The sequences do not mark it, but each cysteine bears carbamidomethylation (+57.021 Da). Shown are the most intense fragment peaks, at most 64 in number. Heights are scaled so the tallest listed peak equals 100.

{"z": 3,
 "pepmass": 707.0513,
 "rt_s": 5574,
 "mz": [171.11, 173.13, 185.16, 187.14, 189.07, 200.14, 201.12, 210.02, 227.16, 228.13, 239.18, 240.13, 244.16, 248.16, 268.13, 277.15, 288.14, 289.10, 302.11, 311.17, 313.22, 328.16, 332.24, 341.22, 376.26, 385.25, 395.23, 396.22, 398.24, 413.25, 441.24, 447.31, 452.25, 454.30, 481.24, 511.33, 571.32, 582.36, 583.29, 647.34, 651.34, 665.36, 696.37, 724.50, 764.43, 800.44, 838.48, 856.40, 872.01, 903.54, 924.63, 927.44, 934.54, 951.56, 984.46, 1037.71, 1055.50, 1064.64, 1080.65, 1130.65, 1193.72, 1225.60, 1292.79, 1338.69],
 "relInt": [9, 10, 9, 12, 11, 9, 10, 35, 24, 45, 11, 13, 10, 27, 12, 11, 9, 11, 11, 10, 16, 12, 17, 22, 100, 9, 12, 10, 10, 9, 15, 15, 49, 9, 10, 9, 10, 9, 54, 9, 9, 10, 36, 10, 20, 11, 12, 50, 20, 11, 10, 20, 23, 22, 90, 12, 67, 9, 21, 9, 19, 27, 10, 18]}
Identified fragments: 248.16 [y2]; 395.23 [y3]; 452.25 [y4]; 583.29 [y5]; 696.37 [y6]; 856.40 [y7]; 927.44 [y8]; 984.46 [y9]; 1055.50 [y10]; 1225.60 [y12]; 1338.69 [y13]; 228.13 [b3]; 341.22 [b4]; 454.30 [b5]; 951.56 [b10]; 1064.64 [b11]; 665.36 [b7-NH3]; 764.43 [b8-NH3]; 934.54 [b10-NH3]; 200.14 [a3]; 313.22 [a4]; 171.11 [int GL]; 189.07 [int MG]; 289.10 [int GAC]; 328.16 [int NNV]; 441.24 [int LNNV]
Best hit: GGLLLNNVLGIAGACLMGFTK (confidence 99%)
Modified residues: only the fixed ones
Theoretical neutral mass: 2118.1330 Da
Precursor mass error: -0.4 ppm
Cleavages seen: 15 of 20
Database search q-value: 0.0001
Source protein: Glucose transporter type 1 (Glut1, Q8IRI6)
Location: 95-115
Species: Drosophila melanogaster
Neutral mass: 2118.132 Da
Stretches of unproven order: G1-L3, N6-V8, T20-K21
Probably co-isolated: IYVLTVLLLPIR (2+, m/z 706.97): 277.15 [b2]; 385.25 [y3]; 724.50 [y6]; 924.63 [y8]; 1037.71 [y9]

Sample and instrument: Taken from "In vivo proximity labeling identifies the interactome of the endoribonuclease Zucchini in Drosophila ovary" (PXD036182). Sample species: Drosophila melanogaster. The digestion used trypsin. Spectra from Orbitrap Eclipse, fragmentation method HCD.